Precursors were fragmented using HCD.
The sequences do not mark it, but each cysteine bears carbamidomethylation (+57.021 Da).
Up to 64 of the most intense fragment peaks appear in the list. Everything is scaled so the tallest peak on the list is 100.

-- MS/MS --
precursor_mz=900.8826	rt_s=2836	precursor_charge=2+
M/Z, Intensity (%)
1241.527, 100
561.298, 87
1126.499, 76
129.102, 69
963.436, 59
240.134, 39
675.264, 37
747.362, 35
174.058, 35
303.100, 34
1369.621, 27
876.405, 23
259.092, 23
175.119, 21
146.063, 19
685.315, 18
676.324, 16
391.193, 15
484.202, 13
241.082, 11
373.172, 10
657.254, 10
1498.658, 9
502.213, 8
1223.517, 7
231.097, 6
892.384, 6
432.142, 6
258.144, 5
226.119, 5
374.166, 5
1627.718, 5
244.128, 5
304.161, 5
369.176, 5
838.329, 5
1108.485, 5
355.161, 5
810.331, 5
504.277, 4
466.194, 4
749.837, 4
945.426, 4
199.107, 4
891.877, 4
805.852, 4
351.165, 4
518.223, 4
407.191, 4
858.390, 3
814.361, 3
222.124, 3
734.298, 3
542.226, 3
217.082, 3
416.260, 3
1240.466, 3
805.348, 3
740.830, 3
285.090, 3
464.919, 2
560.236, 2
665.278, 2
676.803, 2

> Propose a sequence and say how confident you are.
(ac)-MEEKDYSEADGLSER
How sure: 0.99

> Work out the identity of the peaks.
y11 = 1241.53, y5 = 561.30, y10 = 1126.50, y9 = 963.44, internal EK-H2O = 240.13, b5 = 675.26, y7 = 747.36, b1 = 174.06, b2 = 303.10, y12 = 1369.62, y8 = 876.41, internal EE = 259.09, y1 = 175.12, a1 = 146.06, y12++ = 685.32, y6 = 676.32, y3 = 391.19, internal EE-H2O = 241.08, internal EKD = 373.17, b5-H2O = 657.25, y13 = 1498.66, internal EEKD = 502.21, y11-H2O = 1223.52, internal EE-CO = 231.10, prec-H2O++ M+1 = 892.38, b3 = 432.14, internal EK = 258.14, y3-NH3 = 374.17, y14 = 1627.72, internal KD = 244.13, y2 = 304.16, b6 = 838.33, y10-H2O = 1108.49, internal EKD-H2O = 355.16, a6 = 810.33, y4 = 504.28, y13++ = 749.84, y9-H2O = 945.43, prec-H2O++ = 891.88, y14-H2O++ M+1 = 805.85, internal KDY = 407.19, y8-H2O = 858.39, y14++ = 814.36, b4-H2O = 542.23, internal SE = 217.08, b10 = 1240.47, y14-H2O++ = 805.35, y13-H2O++ = 740.83, b2-H2O = 285.09, b4 = 560.24, y12-NH3++ = 676.80

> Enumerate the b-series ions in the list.
b1, b2, b3, b4, b5, b6 and b10.